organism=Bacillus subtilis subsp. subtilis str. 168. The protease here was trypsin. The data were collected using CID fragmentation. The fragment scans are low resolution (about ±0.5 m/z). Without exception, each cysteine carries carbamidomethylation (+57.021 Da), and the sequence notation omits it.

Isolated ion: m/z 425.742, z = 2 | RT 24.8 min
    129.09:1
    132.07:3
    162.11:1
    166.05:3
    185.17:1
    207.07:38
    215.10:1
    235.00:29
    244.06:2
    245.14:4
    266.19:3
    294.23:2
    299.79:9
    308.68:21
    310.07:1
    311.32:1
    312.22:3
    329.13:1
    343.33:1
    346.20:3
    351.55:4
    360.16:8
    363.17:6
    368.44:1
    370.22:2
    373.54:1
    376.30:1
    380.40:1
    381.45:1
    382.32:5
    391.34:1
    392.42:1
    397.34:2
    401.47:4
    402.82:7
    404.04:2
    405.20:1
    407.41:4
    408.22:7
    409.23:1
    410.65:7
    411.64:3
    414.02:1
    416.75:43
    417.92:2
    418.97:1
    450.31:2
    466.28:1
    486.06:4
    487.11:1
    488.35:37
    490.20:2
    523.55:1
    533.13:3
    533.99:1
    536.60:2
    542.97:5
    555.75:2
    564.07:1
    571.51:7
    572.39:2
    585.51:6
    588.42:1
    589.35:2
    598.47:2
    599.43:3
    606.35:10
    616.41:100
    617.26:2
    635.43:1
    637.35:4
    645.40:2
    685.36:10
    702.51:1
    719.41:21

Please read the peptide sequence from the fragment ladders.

A neutral mass of 849.469 Da follows from the precursor at m/z 425.742 with charge 2+.

The y series is read from the C-terminus and starts from water plus a proton (19.018):
y1 132.07: +113.05 = L/I
y2 245.14: +113.07 = L/I
y4 488.35: +243.21 = a gap, perhaps D + K/Q, or E + N, or G + W, or R + S
y5 616.41: +128.06 = K/Q
The whole peptide (MH+) lies 234.07 above the last y ion, matching a gap, perhaps A + Y, or F + S, or H + P, or M(+15.99) + S

b series, read from the N-terminus, beginning at a proton (1.007):
b2 235.00: +233.99 = a gap, perhaps A + Y, or F + S, or H + P, or M(+15.99) + S
b3 363.17: +128.17 = K/Q
b4 450.31: +87.14 = S
b5 606.35: +156.04 = R
b6 719.41: +113.06 = L/I
Difference between MH+ less water and the last b ion: 113.06 = L/I

The steps fix <gap 233.99>(K/Q)SRLL, where a mass stands for residues that they leave open. Any L could be I.

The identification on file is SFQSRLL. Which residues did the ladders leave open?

233.99 = SF (calculated 234.100)
Calculated mass 849.471 Da; observed 849.469 Da.

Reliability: 99%
Peak annotations: 132.07 (y_1); 207.07 (a_2); 235.00 (b_2); 245.14 (y_2); 299.79 (y_5-H2O^2); 308.68 (y_5^2); 346.20 (b_3-NH3); 360.16 (b_6^2); 363.17 (b_3); 382.32 (y_6^2); 416.75 (p-H2O^2); 450.31 (b_4); 488.35 (y_4); 589.35 (b_5-NH3); 598.47 (y_5-H2O); 599.43 (y_5-NH3); 606.35 (b_5); 616.41 (y_5); 617.26 (y_5 M+1); 719.41 (b_6)